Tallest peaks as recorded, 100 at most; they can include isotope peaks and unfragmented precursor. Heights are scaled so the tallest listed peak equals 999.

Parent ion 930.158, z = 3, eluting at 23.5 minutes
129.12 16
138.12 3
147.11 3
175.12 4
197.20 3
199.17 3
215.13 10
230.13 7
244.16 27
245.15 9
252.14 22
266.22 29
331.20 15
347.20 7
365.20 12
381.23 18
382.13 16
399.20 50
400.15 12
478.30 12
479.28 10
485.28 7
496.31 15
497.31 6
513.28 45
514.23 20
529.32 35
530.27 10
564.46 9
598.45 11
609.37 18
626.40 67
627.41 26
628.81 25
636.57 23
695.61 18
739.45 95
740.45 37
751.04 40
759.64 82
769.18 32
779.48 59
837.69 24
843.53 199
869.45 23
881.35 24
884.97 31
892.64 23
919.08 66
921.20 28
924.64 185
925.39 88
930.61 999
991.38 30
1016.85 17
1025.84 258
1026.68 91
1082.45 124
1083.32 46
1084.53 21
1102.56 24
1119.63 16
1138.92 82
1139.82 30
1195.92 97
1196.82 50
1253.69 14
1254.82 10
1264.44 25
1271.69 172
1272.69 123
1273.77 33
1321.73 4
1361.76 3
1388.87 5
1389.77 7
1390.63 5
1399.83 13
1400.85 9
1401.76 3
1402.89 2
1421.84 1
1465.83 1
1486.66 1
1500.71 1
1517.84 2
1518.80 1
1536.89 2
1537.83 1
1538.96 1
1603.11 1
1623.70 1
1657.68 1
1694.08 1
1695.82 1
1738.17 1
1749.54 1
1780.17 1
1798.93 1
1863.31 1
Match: FNHNLLPSETVHKPELSSKTPTSPK (0.99)
Chemical formula: C124H198N34O39
Matched intensity: 45%
Backbone bonds with an ion: 14 of 24
Organism: Mus musculus
Neutral mass: 2787.452 Da
Ions assigned: y1 = 147.11 | y2 = 244.16 | y3 = 331.20 | y5 = 529.32 | y12 = 1271.69 | y12++ = 636.57 | y13 = 1399.83 | y14 = 1536.89 | y14++ = 769.18 | y16++ = 869.45 | y19++ = 1025.84 | y20++ = 1082.45 | y21++ = 1138.92 | y22++ = 1195.92 | y23+++ = 843.53 | y24+++ = 881.35 | b3 = 399.20 | b4 = 513.28 | b5 = 626.40 | b6 = 739.45 | b12 = 1389.77 | b12++ = 695.61 | b13 = 1517.84 | y1-H2O = 129.12 | y12-H2O = 1253.69 | b3-H2O = 381.23 | b4-NH3 = 496.31 | b5-NH3 = 609.37 | a4 = 485.28 | b13++ or y21+++ = 759.64 | b3 M+1 = 400.15 | b4-NH3 M+1 = 497.31 | b4 M+1 = 514.23 | y5 M+1 = 530.27 | y12-H2O M+1 = 1254.82 | y12 M+1 = 1272.69 | b12 M+1 = 1390.63 | y13 M+1 = 1400.85 | b13 M+1 = 1518.80 | y14 M+1 = 1537.83

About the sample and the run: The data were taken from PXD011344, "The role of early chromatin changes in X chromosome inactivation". The sample was sourced from Mus musculus. The sample: strain: TX1072 female embryonic stem cell line or derived clone; material: embryonic stem cell nuclear extract; extract: anti-FLAG immunoprecipitation, on-bead digest. The enzyme used for digestion was trypsin. Instrument and fragmentation method: Orbitrap Fusion, HCD. Fragments were measured at unit resolution, so match them within 0.5 m/z.